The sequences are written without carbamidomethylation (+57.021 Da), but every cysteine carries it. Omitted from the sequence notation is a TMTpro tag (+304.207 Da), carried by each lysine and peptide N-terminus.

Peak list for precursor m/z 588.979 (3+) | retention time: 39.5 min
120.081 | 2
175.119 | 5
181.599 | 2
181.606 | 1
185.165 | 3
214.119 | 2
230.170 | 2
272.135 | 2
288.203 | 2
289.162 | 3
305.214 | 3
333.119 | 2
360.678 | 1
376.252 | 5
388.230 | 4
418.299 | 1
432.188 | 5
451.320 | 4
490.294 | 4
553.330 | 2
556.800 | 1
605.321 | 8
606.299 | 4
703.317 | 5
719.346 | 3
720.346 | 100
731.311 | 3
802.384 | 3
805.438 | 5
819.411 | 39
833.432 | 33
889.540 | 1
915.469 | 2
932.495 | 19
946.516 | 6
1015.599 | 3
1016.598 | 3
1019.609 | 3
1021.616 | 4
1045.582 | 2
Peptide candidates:
1. ANDDIIVNW(diox)VNR, 90%
Mods: dioxidation on W9; Elemental formula: C70[13C]7H122N20[15N]2O25; Theoretical neutral mass: 1763.9127 Da; Explained intensity: 87%; Taxon: Mus musculus; Observed mass: 1763.915 Da; Residues the ladder does not order: none
Assignments: 175.119 -> y1, 289.162 -> y2, 388.230 -> y3, 606.299 -> y4, 360.678 -> y5^2+, 819.411 -> y6, 932.495 -> y7, 376.252 -> b1, 490.294 -> b2, 605.321 -> b3, 720.346 -> b4, 833.432 -> b5, 946.516 -> b6, 1045.582 -> b7, 272.135 -> y2-NH3, 802.384 -> y6-NH3, 915.469 -> y7-NH3, 703.317 -> b4-NH3, 805.438 -> a5, 214.119 -> VN internal, 333.119 -> NW(diox) internal, 432.188 -> VNW(diox) internal, 305.214 -> cleaved tag

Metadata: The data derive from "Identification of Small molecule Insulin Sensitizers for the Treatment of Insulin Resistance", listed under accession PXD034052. The sample was sourced from Mus musculus. Conditions of this sample: multiplex: pooled TMTpro-16plex channels of mixed experimental conditions. The protease here was trypsin. Instrument = Orbitrap Eclipse; fragmentation = HCD.